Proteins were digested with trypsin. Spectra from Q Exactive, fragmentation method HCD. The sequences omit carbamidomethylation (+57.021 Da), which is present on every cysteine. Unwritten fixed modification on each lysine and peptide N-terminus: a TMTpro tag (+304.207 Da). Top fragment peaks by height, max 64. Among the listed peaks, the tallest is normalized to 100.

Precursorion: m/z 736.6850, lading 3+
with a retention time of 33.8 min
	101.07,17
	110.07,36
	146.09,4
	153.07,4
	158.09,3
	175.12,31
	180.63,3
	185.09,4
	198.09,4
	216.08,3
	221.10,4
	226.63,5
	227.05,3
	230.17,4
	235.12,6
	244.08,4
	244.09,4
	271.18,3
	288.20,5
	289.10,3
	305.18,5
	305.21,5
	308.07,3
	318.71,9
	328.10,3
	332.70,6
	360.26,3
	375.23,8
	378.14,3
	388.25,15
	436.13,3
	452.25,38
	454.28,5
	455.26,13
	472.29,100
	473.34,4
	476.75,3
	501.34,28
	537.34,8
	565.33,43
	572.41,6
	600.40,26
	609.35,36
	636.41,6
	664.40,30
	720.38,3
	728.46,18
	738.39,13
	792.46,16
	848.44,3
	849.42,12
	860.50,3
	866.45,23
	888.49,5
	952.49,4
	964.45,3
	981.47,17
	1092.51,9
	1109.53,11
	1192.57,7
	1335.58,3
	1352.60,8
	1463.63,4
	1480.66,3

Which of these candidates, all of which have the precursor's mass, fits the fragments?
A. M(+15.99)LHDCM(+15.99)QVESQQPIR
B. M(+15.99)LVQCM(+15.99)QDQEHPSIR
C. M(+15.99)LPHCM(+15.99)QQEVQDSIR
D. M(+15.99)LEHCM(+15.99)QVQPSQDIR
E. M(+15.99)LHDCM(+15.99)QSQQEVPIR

The answer is B. b and y ions matched: 5 for A, 15 for B, 5 for C, 4 for D and 4 for E.

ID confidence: 90%
Explained peaks: 175.12 y1+, 288.20 y2+, 375.23 y3+, 472.29 y4+, 609.35 y5+, 305.18 y5++, 738.39 y6+, 866.45 y7+, 981.47 y8+, 1109.53 y9+, 452.25 b1+, 565.33 b2+, 664.40 b3+, 792.46 b4+, 952.49 b5+, 158.09 y1-NH3+, 271.18 y2-NH3+, 454.28 y4-H2O+, 455.26 y4-NH3+, 720.38 y6-H2O+, 848.44 y7-H2O+, 849.42 y7-NH3+, 964.45 y8-NH3+, 1092.51 y9-NH3+, 1192.57 y10-CH4SO+, 1352.60 y11-CH4SO+, 1480.66 y12-CH4SO+, 501.34 b2-CH4SO+, 600.40 b3-CH4SO+, 728.46 b4-CH4SO+, 888.49 b5-CH4SO+, 537.34 a2+, 636.41 a3+, 185.09 internal PS, 235.12 internal HP, 244.09 internal QD, 289.10 internal QC, 308.07 internal CM(+15.99), 436.13 internal QCM(+15.99), 101.07 Q immonium, 110.07 H immonium, 305.21 cleaved tag